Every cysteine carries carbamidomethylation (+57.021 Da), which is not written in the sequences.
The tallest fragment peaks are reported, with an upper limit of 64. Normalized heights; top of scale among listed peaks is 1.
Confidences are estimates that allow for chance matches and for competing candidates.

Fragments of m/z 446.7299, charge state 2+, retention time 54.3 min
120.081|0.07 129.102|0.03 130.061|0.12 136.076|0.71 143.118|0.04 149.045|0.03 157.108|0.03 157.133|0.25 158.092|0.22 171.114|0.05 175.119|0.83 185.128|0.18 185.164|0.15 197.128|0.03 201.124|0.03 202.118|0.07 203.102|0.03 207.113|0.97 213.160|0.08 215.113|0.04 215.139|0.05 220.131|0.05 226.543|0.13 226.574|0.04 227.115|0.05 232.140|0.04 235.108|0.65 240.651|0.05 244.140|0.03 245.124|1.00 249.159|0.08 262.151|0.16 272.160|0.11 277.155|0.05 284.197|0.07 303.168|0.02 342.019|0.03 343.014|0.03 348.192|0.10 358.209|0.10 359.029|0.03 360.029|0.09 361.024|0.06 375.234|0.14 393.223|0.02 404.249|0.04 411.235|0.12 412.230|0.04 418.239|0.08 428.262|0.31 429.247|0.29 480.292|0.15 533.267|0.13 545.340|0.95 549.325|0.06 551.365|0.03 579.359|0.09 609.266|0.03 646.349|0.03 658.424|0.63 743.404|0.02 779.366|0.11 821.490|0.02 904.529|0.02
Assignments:
| m/z | ion |
|---|---|
| 175.119 | y1 |
| 262.151 | y2 |
| 609.266 | y4 |
| 779.366 | y6 |
| 171.114 | b2 |
| 284.197 | b3 |
| 157.108 | y1-H2O |
| 158.092 | y1-NH3 |
| 244.140 | y2-H2O |
| 245.124 | y2-NH3 |
| 143.118 | a2 |
Peptide candidates:
#1 IGIEW[Dioxidation]SR, probability 90%
Chemical formula: C39H61N11O13 | Theoretical neutral mass: 891.4450 Da | Matched intensity: 25% | Cleavages seen: 5 of 6 | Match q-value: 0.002 | Protein: Beta-glucosidase/6-phospho-beta-glucosidase/beta-galactosidase (Ferpe_1843, H9UEF1) | Species: Fervidobacterium pennivorans | Order not fixed by the main ion series: E4-W5

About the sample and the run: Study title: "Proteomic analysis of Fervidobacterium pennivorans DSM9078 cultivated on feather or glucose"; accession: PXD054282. Biological source: Fervidobacterium pennivorans DSM 9078. Experimental condition: strain: DSM 9078; genome: CP003260. The enzyme used for digestion was trypsin. For these measurements the instrument was Orbitrap Exploris 480.